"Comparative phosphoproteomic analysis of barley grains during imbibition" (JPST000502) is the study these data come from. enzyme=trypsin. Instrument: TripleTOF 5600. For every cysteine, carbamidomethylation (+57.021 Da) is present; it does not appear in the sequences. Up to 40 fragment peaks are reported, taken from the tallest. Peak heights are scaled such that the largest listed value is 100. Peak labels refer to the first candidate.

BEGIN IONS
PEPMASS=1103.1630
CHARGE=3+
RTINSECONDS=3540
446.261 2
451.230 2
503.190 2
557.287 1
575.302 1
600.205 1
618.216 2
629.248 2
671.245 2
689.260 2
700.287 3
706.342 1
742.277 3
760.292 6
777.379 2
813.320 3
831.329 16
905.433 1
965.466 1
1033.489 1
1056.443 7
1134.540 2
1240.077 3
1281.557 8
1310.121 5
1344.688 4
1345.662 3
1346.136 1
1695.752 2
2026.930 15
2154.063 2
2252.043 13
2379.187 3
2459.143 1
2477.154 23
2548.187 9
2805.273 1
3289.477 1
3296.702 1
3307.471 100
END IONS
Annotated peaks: 446.261 (y4), 575.302 (y5), 706.342 (y6), 777.379 (y7), 905.433 (y8), 1033.489 (y9), 1134.540 (y10), 1344.688 (y12), 1695.752 (y15), 2026.930 (y18), 2252.043 (y21), 2477.154 (y23), 2548.187 (y24), 1310.121 (y25²⁺), 2805.273 (y27), 503.190 (b5), 618.216 (b6), 689.260 (b7), 760.292 (b8), 831.329 (b9), 1056.443 (b11), 1281.557 (b14), 557.287 (y5-H2O), 2154.063 (y21-H3PO4), 2379.187 (y23-H3PO4), 2459.143 (y23-H2O), 600.205 (b6-H2O), 671.245 (b7-H2O), 742.277 (b8-H2O), 813.320 (b9-H2O), 3307.471 (precursor), 451.230 (internal PQPGA)
Leading candidate: AMDGQDAAAPQPGAPPHPSS[+79.9663]PLTQQAMELEGK
Chance of being right: 80%
Also possible: AMDGQDAAAPQPGAPPHPS[+79.9663]SPLTQQAMELEGK, probability 15%
Precursor neutral mass: 3306.467 Da